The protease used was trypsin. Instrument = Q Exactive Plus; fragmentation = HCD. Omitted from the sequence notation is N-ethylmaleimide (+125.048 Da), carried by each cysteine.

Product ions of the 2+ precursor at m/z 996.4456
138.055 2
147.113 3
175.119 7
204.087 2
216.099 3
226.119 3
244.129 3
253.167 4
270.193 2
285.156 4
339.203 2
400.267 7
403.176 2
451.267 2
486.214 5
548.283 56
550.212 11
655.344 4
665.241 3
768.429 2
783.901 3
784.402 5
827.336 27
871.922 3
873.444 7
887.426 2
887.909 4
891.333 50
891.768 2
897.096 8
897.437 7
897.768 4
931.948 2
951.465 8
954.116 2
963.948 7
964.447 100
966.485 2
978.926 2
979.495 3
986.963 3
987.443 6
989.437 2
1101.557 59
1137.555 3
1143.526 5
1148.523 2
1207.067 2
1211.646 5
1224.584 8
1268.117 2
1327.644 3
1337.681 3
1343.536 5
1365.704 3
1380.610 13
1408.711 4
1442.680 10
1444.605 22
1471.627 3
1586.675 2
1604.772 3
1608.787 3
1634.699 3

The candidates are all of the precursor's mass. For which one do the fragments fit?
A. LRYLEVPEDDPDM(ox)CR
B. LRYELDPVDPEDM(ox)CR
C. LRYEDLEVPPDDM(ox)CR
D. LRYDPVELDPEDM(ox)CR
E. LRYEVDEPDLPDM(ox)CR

Option D: LRYDPVELDPEDM(ox)CR. The matched b and y ions number 7 for A, 9 for B, 7 for C, 12 for D and 7 for E.

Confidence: very high, 99%
Annotation:
- y(1), 175.119
- b(2)-NH3, 253.167
- b(2), 270.193
- y(2), 403.176
- y(3)-CH4SO, 486.214
- b(4), 548.283
- y(3), 550.212
- y(4), 665.241
- y(6)-CH4SO, 827.336
- b(7), 873.444
- y(6), 891.333
- precursor-CH4SO(2+), 964.447
- precursor-H2O(2+), 987.443
- b(9), 1101.557
- b(11), 1327.644
- y(11)-CH4SO, 1380.610
- b(12), 1442.680
- y(11), 1444.605